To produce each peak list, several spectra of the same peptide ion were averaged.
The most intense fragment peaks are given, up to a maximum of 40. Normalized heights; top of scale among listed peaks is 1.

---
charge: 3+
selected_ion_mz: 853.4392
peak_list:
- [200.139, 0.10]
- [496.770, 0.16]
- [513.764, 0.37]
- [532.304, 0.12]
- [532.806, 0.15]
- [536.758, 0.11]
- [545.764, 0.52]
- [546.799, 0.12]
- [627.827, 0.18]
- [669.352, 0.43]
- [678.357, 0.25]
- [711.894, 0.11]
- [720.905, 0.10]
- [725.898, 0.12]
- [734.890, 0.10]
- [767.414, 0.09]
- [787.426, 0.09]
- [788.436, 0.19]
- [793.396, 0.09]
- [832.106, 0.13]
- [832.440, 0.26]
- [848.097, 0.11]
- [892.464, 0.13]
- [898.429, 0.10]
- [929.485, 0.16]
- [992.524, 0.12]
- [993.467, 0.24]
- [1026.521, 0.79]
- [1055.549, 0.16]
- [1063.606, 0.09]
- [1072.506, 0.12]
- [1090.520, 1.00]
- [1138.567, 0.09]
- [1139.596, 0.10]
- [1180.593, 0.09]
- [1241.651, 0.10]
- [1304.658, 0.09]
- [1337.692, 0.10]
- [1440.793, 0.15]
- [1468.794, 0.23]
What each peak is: 200.139 -> b2 | 496.770 -> b9++ | 513.764 -> y9-CH4SO++ | 536.758 -> y9-H2O++ | 545.764 -> y9++ | 627.827 -> b11++ | 669.352 -> b12-H2O++ | 678.357 -> b12++ | 725.898 -> b13-H2O++ | 734.890 -> b13++ | 767.414 -> b7 | 832.106 -> precursor-CH4SO+++ | 832.440 -> precursor-CH4SO+++ 13C | 992.524 -> b9 | 993.467 -> y8 | 1026.521 -> y9-CH4SO | 1072.506 -> y9-H2O | 1090.520 -> y9 | 1139.596 -> y10-CH4SO | 1304.658 -> y11 | 1337.692 -> b12-H2O | 1440.793 -> a13 | 1468.794 -> b13
Candidate peptides:
1. AKGQPREPQVYTLPPSREEM[Oxidation]TK, probability 80%
2. AKGQPREPQVYTLPP[Oxidation]SREEMTK, probability 10%
Positional isomers that this scan does not fully resolve.

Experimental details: Spectra were acquired by HCD fragmentation.